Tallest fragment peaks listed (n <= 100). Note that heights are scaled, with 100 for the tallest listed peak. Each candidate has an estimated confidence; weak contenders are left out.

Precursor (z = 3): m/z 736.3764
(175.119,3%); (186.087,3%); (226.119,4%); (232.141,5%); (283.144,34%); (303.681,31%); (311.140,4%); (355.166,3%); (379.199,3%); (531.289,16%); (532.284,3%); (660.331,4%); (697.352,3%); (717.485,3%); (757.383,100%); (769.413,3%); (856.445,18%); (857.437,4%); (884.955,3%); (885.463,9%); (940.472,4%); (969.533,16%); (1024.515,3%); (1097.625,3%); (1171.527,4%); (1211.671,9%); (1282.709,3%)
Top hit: YFQGSVNEANKLVPEGIEGR (99%)
Modified residues: none
Monoisotopic mass: 2206.1018 Da
Error: +2.5 ppm
Intensity explained: 76%
Stretches of unproven order: Y1-F2, G4-E8, G16-E18
Labelled peaks:
y1+	175.119
int. QG	186.087
y2+	232.141
a2+	283.144
b2+	311.140
y7++	379.199
y5+	531.289
y6+	660.331
y7+	757.383
y8+	856.445
y17++	884.955
y18-NH3++	940.472
y9+	969.533
y10+	1097.625
y11+	1211.671
y12+	1282.709

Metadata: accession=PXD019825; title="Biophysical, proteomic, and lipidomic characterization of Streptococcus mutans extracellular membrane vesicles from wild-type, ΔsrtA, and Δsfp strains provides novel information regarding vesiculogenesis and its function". The biological material was derived from Streptococcus mutans serotype C. Conditions of this sample: material: cytoplasmic membrane; medium: Terleckyj defined medium; genotype: wild type. Enzyme: trypsin. For these measurements the instrument was Q Exactive HF.